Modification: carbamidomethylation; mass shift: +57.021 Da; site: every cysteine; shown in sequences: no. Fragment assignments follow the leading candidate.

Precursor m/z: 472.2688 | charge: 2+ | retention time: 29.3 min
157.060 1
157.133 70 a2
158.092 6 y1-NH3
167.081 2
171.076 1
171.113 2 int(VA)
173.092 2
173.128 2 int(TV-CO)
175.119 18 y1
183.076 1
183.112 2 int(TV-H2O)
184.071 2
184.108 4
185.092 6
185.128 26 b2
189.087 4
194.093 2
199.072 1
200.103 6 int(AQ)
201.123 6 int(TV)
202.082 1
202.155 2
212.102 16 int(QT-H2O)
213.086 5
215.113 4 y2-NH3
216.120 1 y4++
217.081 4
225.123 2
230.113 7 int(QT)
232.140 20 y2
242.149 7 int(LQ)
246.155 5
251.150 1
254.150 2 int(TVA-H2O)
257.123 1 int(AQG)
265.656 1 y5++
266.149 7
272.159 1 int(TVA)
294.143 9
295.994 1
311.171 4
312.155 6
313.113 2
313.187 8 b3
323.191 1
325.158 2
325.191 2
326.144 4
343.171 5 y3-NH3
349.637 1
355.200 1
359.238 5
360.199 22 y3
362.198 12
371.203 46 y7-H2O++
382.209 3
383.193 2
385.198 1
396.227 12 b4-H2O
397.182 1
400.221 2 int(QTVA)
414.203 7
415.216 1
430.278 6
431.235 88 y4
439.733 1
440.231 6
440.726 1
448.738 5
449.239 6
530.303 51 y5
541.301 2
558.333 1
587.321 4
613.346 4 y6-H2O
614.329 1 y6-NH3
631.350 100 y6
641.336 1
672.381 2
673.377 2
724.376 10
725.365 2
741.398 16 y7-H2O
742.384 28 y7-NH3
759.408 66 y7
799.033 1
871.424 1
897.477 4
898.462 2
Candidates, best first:
1) ALQTVAQGR: firm
Chemical formula: C39H70N14O13
Monoisotopic mass: 942.5247 Da
Bonds covered: 7 of 8
Species: Pseudomonas aeruginosa
Measured neutral mass: 942.523 Da
Residues the ladder does not order: A1-L2
Likely co-fragmented peptide: GGSEAIHSNQAIAR [z=3] - b3 at 202.082, y2 at 246.155, y3 at 359.238, y4 at 430.278, y5 at 558.333, y6 at 672.381

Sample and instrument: Material from Pseudomonas aeruginosa PAO1 was analysed. Experimental condition: material: cells; medium: M9 minimal medium; time: 16 h (mid-log phase). The sample was digested using trypsin. The experiment used Q Exactive as its mass spectrometer.